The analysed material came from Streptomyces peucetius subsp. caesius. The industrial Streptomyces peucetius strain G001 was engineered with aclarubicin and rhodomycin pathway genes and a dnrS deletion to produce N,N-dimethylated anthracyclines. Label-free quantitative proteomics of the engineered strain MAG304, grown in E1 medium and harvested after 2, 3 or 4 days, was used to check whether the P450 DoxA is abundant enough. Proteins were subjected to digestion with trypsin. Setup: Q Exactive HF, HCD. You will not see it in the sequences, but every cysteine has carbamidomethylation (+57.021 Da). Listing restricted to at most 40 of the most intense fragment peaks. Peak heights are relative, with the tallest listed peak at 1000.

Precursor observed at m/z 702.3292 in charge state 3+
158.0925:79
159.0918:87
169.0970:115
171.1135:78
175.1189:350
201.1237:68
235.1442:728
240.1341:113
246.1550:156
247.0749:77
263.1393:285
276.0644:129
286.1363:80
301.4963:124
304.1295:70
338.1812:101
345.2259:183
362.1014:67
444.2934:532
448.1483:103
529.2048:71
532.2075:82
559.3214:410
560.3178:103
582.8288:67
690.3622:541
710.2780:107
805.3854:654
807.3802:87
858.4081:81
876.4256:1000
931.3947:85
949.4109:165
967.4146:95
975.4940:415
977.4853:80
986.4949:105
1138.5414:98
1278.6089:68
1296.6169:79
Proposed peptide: YVTACDVGTYVADMDVVAR (0.99)
Theoretical neutral mass: 2103.9605 Da
Precursor mass error: +2.5 ppm
Backbone bonds with an ion: 13 of 18
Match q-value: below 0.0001
Precursor neutral mass: 2103.966 Da
Peak assignments: 158.09 = y1-NH3 | 171.11 = int(VA) | 175.12 = y1 | 201.12 = int(VT) | 235.14 = a2 | 246.16 = y2 | 247.07 = int(DM) | 263.14 = b2 | 276.06 = int(CD) | 345.23 = y3 | 362.10 = int(DMD) | 444.29 = y4 | 448.15 = int(TACD) | 559.32 = y5 | 690.36 = y6 | 710.28 = b6 | 805.39 = y7 | 858.41 = y8-H2O | 876.43 = y8 | 949.41 = b9-H2O | 967.41 = b9 | 975.49 = y9 | 1138.54 = y10 | 1278.61 = y12-H2O | 1296.62 = y12